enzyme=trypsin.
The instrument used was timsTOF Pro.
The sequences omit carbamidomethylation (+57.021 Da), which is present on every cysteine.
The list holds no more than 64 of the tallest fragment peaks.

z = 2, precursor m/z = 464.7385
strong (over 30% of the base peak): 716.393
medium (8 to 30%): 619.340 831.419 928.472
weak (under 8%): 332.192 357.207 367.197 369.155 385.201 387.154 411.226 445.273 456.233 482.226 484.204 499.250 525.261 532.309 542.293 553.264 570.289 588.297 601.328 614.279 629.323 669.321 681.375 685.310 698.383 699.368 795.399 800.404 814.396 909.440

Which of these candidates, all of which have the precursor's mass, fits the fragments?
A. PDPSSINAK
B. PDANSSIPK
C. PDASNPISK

Best fit: A
Counting the matched b and y ions gives 7 for A, 3 for B and 2 for C.

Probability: 0.99
Ions assigned:
332.192,y3
445.273,y4
484.204,b5
499.250,int. PSSIN
532.309,y5
570.289,int. PSSINA
601.328,y6-H2O
619.340,y6
698.383,y7-H2O
699.368,y7-NH3
716.393,y7
814.396,y8-NH3
831.419,y8
928.472,precursor